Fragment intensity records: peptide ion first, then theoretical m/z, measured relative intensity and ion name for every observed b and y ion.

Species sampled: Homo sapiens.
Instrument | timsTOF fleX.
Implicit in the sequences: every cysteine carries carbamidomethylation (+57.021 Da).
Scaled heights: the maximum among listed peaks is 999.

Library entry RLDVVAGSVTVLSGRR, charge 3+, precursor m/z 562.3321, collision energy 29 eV
270.192 520 b2
327.700 941 b6²⁺
385.219 710 b3
475.274 454 y4
583.356 570 b5
588.358 371 y5
601.354 537 y12²⁺
650.888 999 y13²⁺
654.393 421 b6
687.426 570 y6
708.402 611 y14²⁺
711.415 363 b7
755.939 355 b15²⁺
764.944 553 y15²⁺
788.474 413 y7
798.447 388 b8
887.542 528 y8
897.515 297 b9
998.563 355 b10

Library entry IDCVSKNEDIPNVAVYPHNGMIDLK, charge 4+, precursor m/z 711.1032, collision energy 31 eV
260.197 333 y2
375.224 535 y3
512.766 500 y9²⁺
531.232 654 b9²⁺
575.249 606 b5
594.298 773 y10²⁺
676.370 333 y6
679.350 892 y12²⁺
693.322 690 b12²⁺
703.344 357 b6
728.884 690 y13²⁺
742.856 690 b13²⁺
785.906 999 y14²⁺
827.909 642 b15²⁺
834.432 987 y15²⁺
927.472 642 y8
946.430 488 b8
1024.524 868 y9
1061.457 690 b9
1174.541 523 b10
1187.588 535 y10

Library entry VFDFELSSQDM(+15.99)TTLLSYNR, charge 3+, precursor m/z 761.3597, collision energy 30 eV
247.144 415 b2
362.171 269 b3
452.225 438 y3
484.264 444 y8²⁺
509.239 216 b4
539.257 473 y4
615.295 333 y10²⁺
638.282 222 b5
652.341 999 y5
679.324 421 y11²⁺
722.840 456 y12²⁺
751.366 292 b6
765.425 380 y6
766.357 391 y13²⁺
822.898 461 y14²⁺
838.398 356 b7
866.473 310 y7
925.430 269 b8
960.954 53 y16²⁺
967.521 724 y8
1018.467 263 y17²⁺
1053.489 64 b9
1092.002 333 y18²⁺
1114.556 53 y9
1168.516 298 b10
1315.551 164 b11
1444.674 292 y12
1517.646 53 b13

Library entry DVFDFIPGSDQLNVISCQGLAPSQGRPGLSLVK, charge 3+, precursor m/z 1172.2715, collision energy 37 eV
477.198 430 b4
619.864 953 y12²⁺
624.266 511 b5
737.350 999 b6
984.538 337 y19²⁺
1091.094 418 y21²⁺
1312.695 395 y25²⁺
1389.732 430 y27²⁺
1519.808 418 y29²⁺

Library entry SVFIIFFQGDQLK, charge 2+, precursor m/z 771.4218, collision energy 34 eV
260.197 182 y2
334.176 220 b3
447.260 620 b4
503.282 348 y4
560.304 348 y5
560.344 333 b5
688.362 401 y6
707.413 197 b6
835.431 961 y7
854.481 340 b7
982.499 999 y8
982.540 394 b8
1039.561 719 b9
1095.583 568 y9
1208.667 855 y10
1355.736 515 y11
1395.731 212 b12

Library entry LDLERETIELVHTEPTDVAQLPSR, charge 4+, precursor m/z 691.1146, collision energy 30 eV
336.195 582 y6²⁺
342.202 159 b3
359.204 384 y3
472.288 555 y4
600.346 741 y5
656.361 192 b11²⁺
671.383 895 y6
770.452 66 y7
839.936 637 b14²⁺
857.436 329 b7
885.479 335 y8
888.462 225 b15²⁺
938.986 390 b16²⁺
970.520 214 b8
986.527 274 y9
996.500 999 b17²⁺
1046.034 346 b18²⁺
1081.552 494 b19²⁺
1083.579 110 y10
1099.563 198 b9
1145.582 357 b20²⁺
1146.103 406 y20²⁺
1212.622 165 y11
1212.647 220 b10
1311.715 49 b11
1448.774 110 b12
1678.865 110 b14

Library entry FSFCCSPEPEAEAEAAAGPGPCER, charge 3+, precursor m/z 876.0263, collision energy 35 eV
358.163 740 y6²⁺
542.207 456 b4
561.245 603 y4
618.266 301 y5
702.237 103 b5
715.319 999 y6
772.341 999 y7
789.269 560 b6
806.357 758 y16²⁺
843.378 482 y8
886.322 198 b7
914.415 491 y9
919.405 456 y18²⁺
985.452 422 y10
1015.365 396 b8
1114.495 215 y11
1185.532 439 y12
1241.460 362 b10
1312.497 517 b11
1441.540 422 b12
1512.577 276 b13

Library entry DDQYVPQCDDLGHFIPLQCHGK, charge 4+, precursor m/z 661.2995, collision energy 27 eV
359.120 269 b3
420.213 410 y7²⁺
522.183 999 b4
550.289 301 y9²⁺
621.251 647 b5
629.282 275 y5
742.366 230 y6
818.899 269 y14²⁺
839.419 333 y7
898.914 429 y15²⁺
952.503 333 y8
962.943 519 y16²⁺
1011.470 448 y17²⁺
1061.004 403 y18²⁺
1099.572 250 y9
1236.631 391 y10

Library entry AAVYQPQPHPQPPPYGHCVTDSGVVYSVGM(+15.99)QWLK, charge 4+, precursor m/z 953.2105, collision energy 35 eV
405.213 790 b4
533.272 723 b5
564.281 999 y9²⁺
574.335 666 y4
613.816 285 y10²⁺
721.370 219 y5
778.392 647 y6
877.460 304 y7
964.492 628 y8
1127.555 257 y9
1226.624 466 y10
1243.071 190 b23²⁺
1292.605 580 b24²⁺
1342.140 380 b25²⁺
1467.187 86 b27²⁺